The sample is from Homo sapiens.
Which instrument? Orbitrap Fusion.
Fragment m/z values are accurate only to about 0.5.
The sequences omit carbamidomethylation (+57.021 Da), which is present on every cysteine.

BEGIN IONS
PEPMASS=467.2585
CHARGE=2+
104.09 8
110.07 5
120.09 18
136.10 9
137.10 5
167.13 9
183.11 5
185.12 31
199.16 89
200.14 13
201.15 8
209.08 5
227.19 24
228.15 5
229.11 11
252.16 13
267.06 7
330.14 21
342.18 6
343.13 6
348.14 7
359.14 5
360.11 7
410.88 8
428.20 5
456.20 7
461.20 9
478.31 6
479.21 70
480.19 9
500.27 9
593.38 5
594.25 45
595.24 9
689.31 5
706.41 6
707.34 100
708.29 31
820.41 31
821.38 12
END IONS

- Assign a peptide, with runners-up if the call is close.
  - LLLDMYR[Label:13C(6)15N(4)] (confidence 99%)

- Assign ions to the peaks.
  - 104.09: immonium M
- 136.10: immonium Y
- 167.13: y1-H2O
- 185.12: y1
- 199.16: a2
- 209.08: b2-H2O
- 227.19: b2
- 330.14: y2-H2O
- 348.14: y2
- 410.88: y6++
- 461.20: y3-H2O
- 479.21: y3
- 480.19: y3 iso1
- 594.25: y4
- 595.24: y4 iso1
- 689.31: y5-H2O
- 707.34: y5
- 708.29: y5 iso1
- 820.41: y6
- 821.38: y6 iso1

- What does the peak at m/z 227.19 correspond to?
  The ion b2 accounts for m/z 227.19: the first 2 residues (LL), charge 1+.

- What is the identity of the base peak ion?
  Ion: y5. m/z: 707.34. Corresponds to the last 5 residues (LDMYR), charge 1+.

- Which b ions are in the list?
  b2.